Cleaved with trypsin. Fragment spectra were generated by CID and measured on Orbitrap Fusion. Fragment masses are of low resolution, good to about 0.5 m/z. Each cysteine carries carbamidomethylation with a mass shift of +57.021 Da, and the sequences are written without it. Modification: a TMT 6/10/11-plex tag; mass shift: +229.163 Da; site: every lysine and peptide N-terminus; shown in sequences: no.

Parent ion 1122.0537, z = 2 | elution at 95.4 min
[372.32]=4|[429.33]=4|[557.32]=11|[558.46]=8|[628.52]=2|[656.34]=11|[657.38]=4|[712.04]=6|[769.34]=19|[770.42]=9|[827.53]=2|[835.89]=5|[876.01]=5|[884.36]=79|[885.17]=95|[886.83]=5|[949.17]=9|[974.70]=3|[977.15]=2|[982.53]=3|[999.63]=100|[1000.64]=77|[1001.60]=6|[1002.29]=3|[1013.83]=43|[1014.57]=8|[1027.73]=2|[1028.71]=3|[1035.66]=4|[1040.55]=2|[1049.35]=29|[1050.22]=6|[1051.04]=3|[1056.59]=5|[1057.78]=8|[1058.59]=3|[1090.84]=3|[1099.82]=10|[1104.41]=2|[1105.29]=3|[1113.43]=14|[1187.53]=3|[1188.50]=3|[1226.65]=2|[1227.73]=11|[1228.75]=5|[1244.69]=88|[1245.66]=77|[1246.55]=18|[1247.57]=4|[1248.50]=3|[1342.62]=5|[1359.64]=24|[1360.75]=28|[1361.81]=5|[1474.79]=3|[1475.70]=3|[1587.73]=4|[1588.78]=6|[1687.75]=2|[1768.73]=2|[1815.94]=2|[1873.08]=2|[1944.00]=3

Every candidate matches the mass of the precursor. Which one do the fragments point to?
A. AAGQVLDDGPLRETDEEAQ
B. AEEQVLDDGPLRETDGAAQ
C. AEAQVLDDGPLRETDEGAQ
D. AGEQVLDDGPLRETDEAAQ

AAGQVLDDGPLRETDEEAQ, listed as A. A count of matched b and y ions gives 19 for A, 6 for B, 3 for C and 4 for D.

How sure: 99%
Fragment matches: b2 = 372.32, b3 = 429.33, b4 = 557.32, a5 = 628.52, b5 = 656.34, b5 isotope = 657.38, b6 = 769.34, b6 isotope = 770.42, b7 = 884.36, b16²⁺ = 949.17, y8 = 977.15, b8-NH3 = 982.53, b8 = 999.63, b8 isotope = 1000.64, b17²⁺ = 1013.83, b18²⁺ = 1049.35, b9 = 1056.59, y10 = 1187.53, y10 isotope = 1188.50, y11-H2O = 1226.65, y11-NH3 = 1227.73, y11-NH3 isotope = 1228.75, y11 = 1244.69, y11 isotope = 1245.66, y12-NH3 = 1342.62, y12 = 1359.64, y13 = 1474.79, y13 isotope = 1475.70, y14 = 1587.73